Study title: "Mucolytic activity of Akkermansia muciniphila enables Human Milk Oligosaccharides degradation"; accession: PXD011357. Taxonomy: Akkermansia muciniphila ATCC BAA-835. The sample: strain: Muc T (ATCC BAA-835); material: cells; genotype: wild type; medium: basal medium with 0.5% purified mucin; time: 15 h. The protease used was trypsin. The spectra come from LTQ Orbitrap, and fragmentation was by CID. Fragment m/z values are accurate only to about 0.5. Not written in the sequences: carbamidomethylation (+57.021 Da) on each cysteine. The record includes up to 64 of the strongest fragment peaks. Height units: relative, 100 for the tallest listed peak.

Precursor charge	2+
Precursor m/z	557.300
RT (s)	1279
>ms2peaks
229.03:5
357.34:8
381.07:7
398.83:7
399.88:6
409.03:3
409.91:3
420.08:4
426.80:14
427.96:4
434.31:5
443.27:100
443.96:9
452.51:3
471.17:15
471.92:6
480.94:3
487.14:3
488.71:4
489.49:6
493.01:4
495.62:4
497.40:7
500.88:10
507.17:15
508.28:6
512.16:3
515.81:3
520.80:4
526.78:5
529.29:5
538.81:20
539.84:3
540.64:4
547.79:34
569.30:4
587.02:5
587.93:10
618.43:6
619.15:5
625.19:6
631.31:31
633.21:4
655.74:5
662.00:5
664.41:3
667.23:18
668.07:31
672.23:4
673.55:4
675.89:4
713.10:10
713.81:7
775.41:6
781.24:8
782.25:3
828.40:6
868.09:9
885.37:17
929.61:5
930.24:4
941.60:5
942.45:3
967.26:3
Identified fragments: 885.37 [y(9)]; 443.27 [y(9)(2+)]; 500.88 [y(10)(2+) +D]; 625.19 [b(6)]; 471.17 [y(5)-H2O]
Best hit: IDPDLASGVAR (prob. 0.95)
Modifications: none; Calculated mass: 1112.5826 Da; Bond coverage: 3 of 10; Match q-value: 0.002; Organism: Akkermansia muciniphila; Neutral mass: 1112.585 Da; Order taken from the database: P3-A6, S7-R11